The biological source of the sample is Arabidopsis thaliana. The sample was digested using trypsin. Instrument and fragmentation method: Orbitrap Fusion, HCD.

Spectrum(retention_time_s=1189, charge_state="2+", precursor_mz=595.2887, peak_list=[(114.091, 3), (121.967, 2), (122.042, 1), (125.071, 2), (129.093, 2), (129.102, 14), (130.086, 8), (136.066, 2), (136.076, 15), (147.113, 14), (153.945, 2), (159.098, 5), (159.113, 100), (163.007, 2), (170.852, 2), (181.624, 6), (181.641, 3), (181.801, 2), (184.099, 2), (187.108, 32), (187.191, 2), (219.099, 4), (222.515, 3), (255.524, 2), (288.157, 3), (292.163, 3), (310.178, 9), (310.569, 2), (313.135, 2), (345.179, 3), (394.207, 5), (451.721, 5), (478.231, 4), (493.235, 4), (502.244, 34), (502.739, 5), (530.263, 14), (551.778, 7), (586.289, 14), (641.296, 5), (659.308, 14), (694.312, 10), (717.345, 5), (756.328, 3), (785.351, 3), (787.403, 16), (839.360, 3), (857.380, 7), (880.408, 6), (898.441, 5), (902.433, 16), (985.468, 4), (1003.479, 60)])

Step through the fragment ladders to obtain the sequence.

Neutral precursor mass: 1188.563 Da, from m/z 595.2887 at charge 2+.

y series from the C-terminal end, starting value H2O + H+ (19.018):
y1 147.113: +128.095 = K
y2 310.178: +163.065 = Y
y4 530.263: +220.085 = a gap that may be G + Y (this step gives no order)
y5 659.308: +129.045 = E
y6 787.403: +128.095 = K
y7 902.433: +115.030 = D
y8 1003.479: +101.046 = T
Spacing between the final y ion and MH+: 186.09 = a gap that may be W, or S + V (this step gives no order)

b series | from N-terminus | start H+ (1.007):
b2 187.108: +186.101 = a gap that may be S + V (this step gives no order)
b3 288.157: +101.049 = T
b ion 717.345: +429.188 = a gap that this step does not resolve
b ion 880.408: +163.063 = Y
Step from the final b ion to the whole peptide (MH+ - H2O): 291.15 = a gap that may be K + Y (this step gives no order)

Given the precursor mass, the b ion at 717.345 and the y ion at 530.263 break bonds that are 57.03 apart: G

Reading, N- to C-terminus: (186.101 Da)TDKEGYYK (unresolved stretches are given as masses).

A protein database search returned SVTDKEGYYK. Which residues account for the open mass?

The gap of 186.101 is SV, calculated 186.100.
The whole peptide comes to 1188.566 Da, against 1188.563 measured.

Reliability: firm
Fragment matches: 147.113: y1 | 310.178: y2 | 530.263: y4 | 659.308: y5 | 787.403: y6 | 394.207: y6^2 | 902.433: y7 | 451.721: y7^2 | 1003.479: y8 | 502.244: y8^2 | 551.778: y9^2 | 187.108: b2 | 288.157: b3 | 717.345: b7 | 880.408: b8 | 129.102: y1-H2O | 130.086: y1-NH3 | 641.296: y5-H2O | 985.468: y8-H2O | 493.235: y8-H2O^2 | 159.113: a2 | 586.289: precursor-H2O^2 | 345.179: int(TDK) | 478.231: int(KEGY) | 136.076: immonium Y